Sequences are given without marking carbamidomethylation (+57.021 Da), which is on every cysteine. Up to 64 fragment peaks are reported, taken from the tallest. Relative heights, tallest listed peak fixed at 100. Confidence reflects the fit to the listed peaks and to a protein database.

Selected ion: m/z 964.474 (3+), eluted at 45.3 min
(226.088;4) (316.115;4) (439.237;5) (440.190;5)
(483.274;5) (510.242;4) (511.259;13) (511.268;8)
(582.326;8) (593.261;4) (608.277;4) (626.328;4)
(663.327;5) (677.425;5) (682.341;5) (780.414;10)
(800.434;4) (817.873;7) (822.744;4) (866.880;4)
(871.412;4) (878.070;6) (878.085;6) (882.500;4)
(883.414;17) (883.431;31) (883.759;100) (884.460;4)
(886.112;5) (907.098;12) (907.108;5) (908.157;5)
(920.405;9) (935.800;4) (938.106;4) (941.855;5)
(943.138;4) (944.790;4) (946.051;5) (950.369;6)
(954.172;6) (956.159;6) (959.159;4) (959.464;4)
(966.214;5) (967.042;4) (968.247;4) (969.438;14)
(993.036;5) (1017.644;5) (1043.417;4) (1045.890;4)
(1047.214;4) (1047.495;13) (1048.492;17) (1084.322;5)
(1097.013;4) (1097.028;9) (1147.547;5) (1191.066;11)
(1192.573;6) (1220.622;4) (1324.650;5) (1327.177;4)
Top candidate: ATAPGLSTVGVVGM(ox)GAMGHGIAQMTAAAGYK
ID confidence: very low
Competing matches: ATAPGLSTVGVVGMGAMGHGIAQM(ox)TAAAGYK [very low]; ATAPGLSTVGVVGMGAM(ox)GHGIAQMTAAAGYK [very low]
From protein: 3-hydroxyacyl-CoA dehydrogenase (Q84T13)
Measured neutral mass: 2890.400 Da
Peaks accounted for (best match):
(226.088;4) [none] (316.115;4) [none] (439.237;5) [none] (440.190;5) [none]
(483.274;5) [none] (510.242;4) [none] (511.259;13) [none] (511.268;8) [none]
(582.326;8) [none] (593.261;4) [none] (608.277;4) [none] (626.328;4) [none]
(663.327;5) [y7-H2O] (677.425;5) [none] (682.341;5) [none] (780.414;10) [b9-H2O]
(800.434;4) [none] (817.873;7) [y17^2] (822.744;4) [none] (866.880;4) [none]
(871.412;4) [none] (878.070;6) [none] (878.085;6) [none] (882.500;4) [none]
(883.414;17) [none] (883.431;31) [y28^3] (883.759;100) [none] (884.460;4) [none]
(886.112;5) [none] (907.098;12) [none] (907.108;5) [y29^3] (908.157;5) [none]
(920.405;9) [none] (935.800;4) [none] (938.106;4) [none] (941.855;5) [none]
(943.138;4) [prec-CH4SO^3] (944.790;4) [none] (946.051;5) [none] (950.369;6) [none]
(954.172;6) [none] (956.159;6) [none] (959.159;4) [none] (959.464;4) [none]
(966.214;5) [none] (967.042;4) [none] (968.247;4) [none] (969.438;14) [y20^2]
(993.036;5) [none] (1017.644;5) [none] (1043.417;4) [none] (1045.890;4) [none]
(1047.214;4) [none] (1047.495;13) [y22^2] (1048.492;17) [none] (1084.322;5) [none]
(1097.013;4) [none] (1097.028;9) [y23^2] (1147.547;5) [y24^2] (1191.066;11) [y25^2]
(1192.573;6) [none] (1220.622;4) [none] (1324.650;5) [y28^2] (1327.177;4) [none]

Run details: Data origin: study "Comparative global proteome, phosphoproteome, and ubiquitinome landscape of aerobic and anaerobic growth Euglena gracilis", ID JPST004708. Material from Euglena gracilis was analysed. The sample: strain: NIES-48; material: cells; treatment: anaerobic (sealed, dark, no shaking, 2 days); medium: nitrogen-free modified Cramer-Myers medium pH 3.5; extract: K-epsilon-GG ubiquitin remnant peptide enrichment; method: timsTOF HT, 60 min gradient, DDA. The digest was prepared with trypsin.